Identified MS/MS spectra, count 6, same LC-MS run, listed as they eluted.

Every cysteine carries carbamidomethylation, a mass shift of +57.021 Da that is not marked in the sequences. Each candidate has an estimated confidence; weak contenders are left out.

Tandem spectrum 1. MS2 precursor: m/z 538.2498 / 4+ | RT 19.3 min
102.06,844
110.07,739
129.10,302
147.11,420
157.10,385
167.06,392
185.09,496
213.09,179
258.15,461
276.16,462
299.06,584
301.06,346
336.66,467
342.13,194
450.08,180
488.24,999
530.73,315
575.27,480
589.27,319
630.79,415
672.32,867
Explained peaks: {"147.11": "y1", "276.16": "y2", "488.24": "y4", "575.27": "y5", "672.32": "y6", "336.66": "y6++", "589.27": "b11++", "129.10": "y1-H2O", "258.15": "y2-H2O", "630.79": "b12-H2O++", "157.10": "int(PS-CO)", "185.09": "int(PS)", "213.09": "int(PD)", "342.13": "int(PDE)", "102.06": "immonium E", "110.07": "immonium H"}
Ranked matches:
1. VTHETSAHEGQTEAPSPDEK (0.90)

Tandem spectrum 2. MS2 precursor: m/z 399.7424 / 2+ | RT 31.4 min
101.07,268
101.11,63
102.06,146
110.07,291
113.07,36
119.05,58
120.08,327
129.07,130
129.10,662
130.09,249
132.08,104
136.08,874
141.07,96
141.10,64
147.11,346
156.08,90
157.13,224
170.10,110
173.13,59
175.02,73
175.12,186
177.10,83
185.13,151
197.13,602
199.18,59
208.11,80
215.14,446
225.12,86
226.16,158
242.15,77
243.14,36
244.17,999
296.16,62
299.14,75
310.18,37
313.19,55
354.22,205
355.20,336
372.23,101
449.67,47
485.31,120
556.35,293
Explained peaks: {"147.11": "y1", "244.17": "y2", "372.23": "y3", "485.31": "y4", "556.35": "y5", "243.14": "b2", "129.10": "y1-H2O", "130.09": "y1-NH3", "226.16": "y2-H2O", "354.22": "y3-H2O", "355.20": "y3-NH3", "225.12": "b2-H2O", "296.16": "b3-H2O", "102.06": "a1", "215.14": "a2", "313.19": "int(ALQ)", "101.07": "immonium Q", "101.11": "immonium K"}
Ranked matches:
1. ELALQPK (0.90)

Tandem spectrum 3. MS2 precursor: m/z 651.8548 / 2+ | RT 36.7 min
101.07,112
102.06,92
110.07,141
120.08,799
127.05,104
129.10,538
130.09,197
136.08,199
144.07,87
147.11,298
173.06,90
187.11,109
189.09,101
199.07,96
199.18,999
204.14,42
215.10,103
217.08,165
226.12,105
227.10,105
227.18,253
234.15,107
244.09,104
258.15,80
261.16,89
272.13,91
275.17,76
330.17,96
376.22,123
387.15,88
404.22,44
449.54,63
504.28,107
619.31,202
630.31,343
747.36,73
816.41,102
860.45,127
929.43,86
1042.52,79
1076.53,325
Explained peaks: {"147.11": "y1", "275.17": "y2", "376.22": "y3", "504.28": "y4", "619.31": "y5", "747.36": "y6", "860.45": "y7", "1076.53": "y9", "227.18": "b2", "129.10": "y1-H2O", "130.09": "y1-NH3", "258.15": "y2-NH3", "199.18": "a2", "189.09": "int(TD-CO)", "199.07": "int(TD-H2O)", "217.08": "int(TD)", "244.09": "int(QD)", "330.17": "int(ITD)", "101.07": "immonium Q"}
Ranked matches:
1. LITDLQDQTQK (0.99)
Likely co-fragmented peptide: GDVDVSVPEAEGK (2+), giving b2 173.06, y2 204.14, b3 272.13, b4 387.15, y4 404.22, y6 630.31, y8 816.41

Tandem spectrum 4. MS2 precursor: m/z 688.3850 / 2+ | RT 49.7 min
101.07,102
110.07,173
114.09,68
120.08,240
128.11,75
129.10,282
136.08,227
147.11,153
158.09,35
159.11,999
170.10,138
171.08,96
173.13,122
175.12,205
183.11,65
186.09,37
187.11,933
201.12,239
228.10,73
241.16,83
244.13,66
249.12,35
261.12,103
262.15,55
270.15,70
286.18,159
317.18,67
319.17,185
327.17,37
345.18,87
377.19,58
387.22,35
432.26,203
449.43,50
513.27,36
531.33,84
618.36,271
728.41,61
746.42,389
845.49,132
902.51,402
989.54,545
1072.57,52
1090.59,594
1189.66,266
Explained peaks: {"175.12": "y1", "262.15": "y2", "319.17": "y3", "432.26": "y4", "531.33": "y5", "618.36": "y6", "746.42": "y7", "845.49": "y8", "902.51": "y9", "989.54": "y10", "1090.59": "y11", "1189.66": "y12", "187.11": "b2", "286.18": "b3", "387.22": "b4", "158.09": "y1-NH3", "728.41": "y7-H2O", "1072.57": "y11-H2O", "513.27": "b6-H2O", "159.11": "a2", "173.13": "int(VT-CO)", "183.11": "int(VT-H2O)", "201.12": "int(VT)", "244.13": "int(SGV)", "345.18": "int(VTSG)", "101.07": "immonium Q"}
Ranked matches:
1. SVVTSGVQSVLGSR (0.99)

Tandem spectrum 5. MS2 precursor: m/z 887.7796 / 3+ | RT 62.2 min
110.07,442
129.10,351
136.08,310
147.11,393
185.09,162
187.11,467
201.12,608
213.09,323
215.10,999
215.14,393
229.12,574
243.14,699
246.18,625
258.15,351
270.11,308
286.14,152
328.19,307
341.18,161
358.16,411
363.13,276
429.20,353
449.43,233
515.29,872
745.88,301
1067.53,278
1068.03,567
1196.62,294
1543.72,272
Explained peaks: {"147.11": "y1", "246.18": "y2", "515.29": "y5", "258.15": "y5++", "1196.62": "y11", "1067.53": "y20++", "215.10": "b2", "328.19": "b3", "129.10": "y1-H2O", "187.11": "a2", "185.09": "int(PS)", "201.12": "int(SL)", "213.09": "int(PD)", "215.14": "int(LE-CO)", "229.12": "int(DL)", "243.14": "int(LE)", "270.11": "int(GPD)", "358.16": "int(DLE)", "429.20": "int(DLEA)", "110.07": "immonium H", "1068.03": "y20++ isotope"}
Ranked matches:
1. VDLEAPSLGVHMESPDLNIEGPDVK (0.90)

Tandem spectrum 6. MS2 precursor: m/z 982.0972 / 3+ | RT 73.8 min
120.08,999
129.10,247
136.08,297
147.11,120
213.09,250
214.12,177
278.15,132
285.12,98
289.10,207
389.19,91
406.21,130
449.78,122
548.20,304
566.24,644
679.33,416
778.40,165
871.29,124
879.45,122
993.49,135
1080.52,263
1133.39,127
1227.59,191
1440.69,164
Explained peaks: {"147.11": "y1", "278.15": "y2", "406.21": "y3", "566.24": "y4", "679.33": "y5", "778.40": "y6", "879.45": "y7", "993.49": "y8", "1080.52": "y9", "1227.59": "y10", "1440.69": "y13", "129.10": "y1-H2O", "389.19": "y3-NH3", "213.09": "int(PD)", "214.12": "int(NV)", "289.10": "int(CQ)", "548.20": "int(PDGYD)", "120.08": "immonium F", "136.08": "immonium Y"}
Ranked matches:
1. ASPDGYDCYFDNVGGVFSNTVICQMK (0.90)

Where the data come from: Sampled organism(s): Equus caballus. Synovial fluid from horses with varying osteoarthritis severity was analysed by label-free proteomics, both native and after ProteoMiner depletion. The study aims to find protein markers that stratify osteoarthritis severity. Sample conditions: material: synovial fluid; extract: ProteoMiner depleted. Proteins were subjected to digestion with trypsin. The data come from Q Exactive.